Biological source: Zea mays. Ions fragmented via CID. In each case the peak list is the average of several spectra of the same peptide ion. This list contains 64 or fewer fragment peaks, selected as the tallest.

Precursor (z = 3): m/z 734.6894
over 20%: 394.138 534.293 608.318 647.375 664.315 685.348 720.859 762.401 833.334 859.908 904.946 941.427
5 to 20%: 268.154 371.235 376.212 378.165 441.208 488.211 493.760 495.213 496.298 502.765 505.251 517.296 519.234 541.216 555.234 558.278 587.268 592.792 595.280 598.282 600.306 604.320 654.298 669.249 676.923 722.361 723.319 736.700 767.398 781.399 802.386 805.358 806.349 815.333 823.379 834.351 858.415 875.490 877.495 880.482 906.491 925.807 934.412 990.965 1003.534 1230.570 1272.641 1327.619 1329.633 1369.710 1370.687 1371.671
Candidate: DMFPGADVPGPDQIDIYVPR
Estimated confidence: 0.99
Mods: none
Molecular formula: C99H148N24O31S
Calculated monoisotopic mass: 2201.0463 Da
Matched intensity: 43%
Marked peaks: 371.235 is y3, 376.212 is int(IYV), 394.138 is b3, 493.760 is y8-NH3 2+, 495.213 is int(PGPDQ), 505.251 is int(IDIY), 534.293 is y4, 608.318 is y10 2+, 647.375 is y5, 685.348 is y12 2+, 762.401 is y6, 815.333 is b8-H2O, 833.334 is b8, 834.351 is b8 13C, 875.490 is y7, 904.946 is y17 2+, 1003.534 is y8, 1272.641 is y11, 1369.710 is y12